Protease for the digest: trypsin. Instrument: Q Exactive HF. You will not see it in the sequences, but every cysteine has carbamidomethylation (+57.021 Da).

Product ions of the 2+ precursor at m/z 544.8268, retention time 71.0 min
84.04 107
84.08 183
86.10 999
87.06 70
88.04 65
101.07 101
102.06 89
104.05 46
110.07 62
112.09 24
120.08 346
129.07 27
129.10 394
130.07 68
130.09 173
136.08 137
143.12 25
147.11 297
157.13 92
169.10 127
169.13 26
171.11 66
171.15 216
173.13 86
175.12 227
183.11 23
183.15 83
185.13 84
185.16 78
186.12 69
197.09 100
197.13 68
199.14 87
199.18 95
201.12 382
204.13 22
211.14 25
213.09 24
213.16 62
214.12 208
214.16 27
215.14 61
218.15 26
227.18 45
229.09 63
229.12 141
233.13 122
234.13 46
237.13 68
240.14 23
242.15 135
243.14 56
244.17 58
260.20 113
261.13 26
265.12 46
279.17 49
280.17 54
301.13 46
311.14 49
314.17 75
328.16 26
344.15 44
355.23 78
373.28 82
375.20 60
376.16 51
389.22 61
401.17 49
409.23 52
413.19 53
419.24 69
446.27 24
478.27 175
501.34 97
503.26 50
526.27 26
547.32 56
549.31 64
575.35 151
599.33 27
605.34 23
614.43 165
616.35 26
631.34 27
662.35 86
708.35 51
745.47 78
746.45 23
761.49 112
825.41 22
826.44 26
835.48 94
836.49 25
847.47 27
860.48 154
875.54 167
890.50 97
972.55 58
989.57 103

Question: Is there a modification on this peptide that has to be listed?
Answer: None.

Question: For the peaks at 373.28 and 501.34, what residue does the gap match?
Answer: The gap equals 128.06 and corresponds to glutamine (Q), which has a residue mass of 128.06.

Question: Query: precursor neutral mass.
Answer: First m/z − 1.00728, then × 2: 1087.639 Da.

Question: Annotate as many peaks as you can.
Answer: 147.11 y(1) +K, 260.20 y(2) +I, 373.28 y(3) +I, 501.34 y(4) +Q, 614.43 y(5) +L, 761.49 y(6) +F, 875.54 y(7) +N, 989.57 y(8) +N, 214.12 b(2) +VN, 328.16 b(3) +N, 129.10 y(1)-H2O, 130.09 y(1)-NH3, 972.55 y(8)-NH3, 197.09 b(2)-NH3, 311.14 b(3)-NH3, 186.12 a(2), 355.23 LQI internal, 375.20 NFL internal, 389.22 FLQ internal, 503.26 NFLQ internal, 84.04 Q-NH3 immonium, 84.08 K-NH3 immonium, 86.10 L/I immonium, 87.06 N immonium, 101.07 Q immonium, 120.08 F immonium

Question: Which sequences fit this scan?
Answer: VNNFLQIIK (confident, 99%)